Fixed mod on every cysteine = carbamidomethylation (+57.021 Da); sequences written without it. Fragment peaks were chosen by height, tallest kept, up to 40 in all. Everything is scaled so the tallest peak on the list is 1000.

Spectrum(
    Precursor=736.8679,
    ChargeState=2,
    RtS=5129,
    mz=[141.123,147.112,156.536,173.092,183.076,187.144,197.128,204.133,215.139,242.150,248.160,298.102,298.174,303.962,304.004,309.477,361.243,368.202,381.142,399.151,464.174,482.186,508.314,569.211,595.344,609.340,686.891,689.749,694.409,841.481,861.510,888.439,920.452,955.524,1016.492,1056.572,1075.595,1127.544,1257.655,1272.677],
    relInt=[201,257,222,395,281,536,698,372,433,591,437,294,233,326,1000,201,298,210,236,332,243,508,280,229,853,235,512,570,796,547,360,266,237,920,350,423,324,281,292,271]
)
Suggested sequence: EADTTNFVSFITK [0.99]
Molecular formula: C66H101N15O23
Calculated monoisotopic mass: 1471.7195 Da
Precursor error: +1.2 ppm
Share of listed intensity explained: 38%
Organism: Danio rerio
Measured neutral mass: 1471.721 Da
Peak assignments: y1 147.112 | y2 248.160 | y3 361.243 | y4 508.314 | y5 595.344 | y6 694.409 | y7 841.481 | y8 955.524 | y9 1056.572 | b2-18 183.076 | b3-18 298.102 | b4-18 399.151 | a2 173.092

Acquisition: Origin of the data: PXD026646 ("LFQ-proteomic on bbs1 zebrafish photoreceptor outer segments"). In terms of species, the sample is from Danio rerio. Experimental condition: material: photoreceptor outer segments (retina); genotype: bbs1 knockout; time: adult, 5 months; extract: sucrose gradient enriched outer segments. Proteins were cut into peptides with trypsin. Peptides were fragmented with HCD and the spectra were recorded on Q Exactive HF.